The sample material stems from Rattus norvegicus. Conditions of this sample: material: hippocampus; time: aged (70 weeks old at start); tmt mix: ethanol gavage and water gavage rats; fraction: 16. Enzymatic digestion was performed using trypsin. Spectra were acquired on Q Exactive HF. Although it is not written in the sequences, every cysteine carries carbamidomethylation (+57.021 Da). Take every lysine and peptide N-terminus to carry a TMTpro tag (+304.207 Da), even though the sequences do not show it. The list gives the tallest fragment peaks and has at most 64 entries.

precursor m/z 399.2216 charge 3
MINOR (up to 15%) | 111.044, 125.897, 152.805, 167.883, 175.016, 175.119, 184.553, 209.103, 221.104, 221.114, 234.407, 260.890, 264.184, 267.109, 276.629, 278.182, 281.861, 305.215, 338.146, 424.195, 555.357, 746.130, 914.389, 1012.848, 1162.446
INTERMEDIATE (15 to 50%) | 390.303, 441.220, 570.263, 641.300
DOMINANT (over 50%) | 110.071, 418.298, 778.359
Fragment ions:
mz,ion
110.071,imm H
175.119,y1
209.103,int(HA)
221.114,y3^2+
267.109,int(EH)
276.629,y4-H2O^2+
278.182,b2^2+
305.215,intact tag
338.146,int(HAE)
390.303,a1
418.298,b1
424.195,y3-NH3
441.220,y3
555.357,b2
570.263,y4
641.300,y5
778.359,y6
Top hit: LHAEHER (99%)
Monoisotopic mass: 1194.6430 Da; Precursor mass error: -0.0 ppm; Explained intensity: 84%; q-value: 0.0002; Protein's organism: Rattus norvegicus; Observed mass: 1194.643 Da; Order not shown by the fragments: H5-E6